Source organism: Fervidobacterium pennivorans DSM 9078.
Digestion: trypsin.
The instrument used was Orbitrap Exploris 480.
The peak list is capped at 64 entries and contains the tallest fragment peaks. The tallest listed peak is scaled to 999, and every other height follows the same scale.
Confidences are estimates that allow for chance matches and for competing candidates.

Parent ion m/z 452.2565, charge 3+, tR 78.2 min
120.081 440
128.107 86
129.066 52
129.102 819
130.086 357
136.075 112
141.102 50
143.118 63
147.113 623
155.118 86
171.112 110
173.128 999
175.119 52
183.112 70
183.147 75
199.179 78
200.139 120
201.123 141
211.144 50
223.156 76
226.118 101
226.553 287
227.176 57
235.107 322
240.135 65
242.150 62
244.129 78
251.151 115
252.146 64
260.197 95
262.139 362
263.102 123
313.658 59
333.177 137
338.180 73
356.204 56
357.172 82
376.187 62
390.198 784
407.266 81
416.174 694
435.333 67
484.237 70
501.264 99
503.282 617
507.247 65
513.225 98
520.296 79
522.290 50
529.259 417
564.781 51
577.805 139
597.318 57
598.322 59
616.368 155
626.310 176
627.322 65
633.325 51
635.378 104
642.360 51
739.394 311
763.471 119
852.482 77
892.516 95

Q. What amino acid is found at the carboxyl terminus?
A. Lysine, written K.

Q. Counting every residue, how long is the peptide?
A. A total of 12 residues.

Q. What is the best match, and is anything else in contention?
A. FMHIPLILGADK [near certain]

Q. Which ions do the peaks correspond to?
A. 120.081: immonium F; 129.066: internal GA; 129.102: y1-H2O; 130.086: y1-NH3; 143.118: internal LG-CO; 147.113: y1; 171.112: internal LG; 183.147: internal IP-CO; 199.179: internal LI-CO; 211.144: internal IP; 223.156: internal HI-CO; 227.176: internal LI; 242.150: internal LGA; 244.129: y2-H2O; 251.151: internal HI; 252.146: y5(2+); 262.139: y2; 313.658: b5(2+); 333.177: y3; 390.198: y4; 416.174: b3; 501.264: a4; 503.282: y5; 529.259: b4; 616.368: y6; 626.310: b5; 739.394: b6; 852.482: b7
Likely interfering peptide: TVDFEKLDFLK (3+, m/z 452.25): 201.123: b2; 260.197: y2; 407.266: y3; 522.290: y4; 635.378: y5; 763.471: y6; 892.516: y7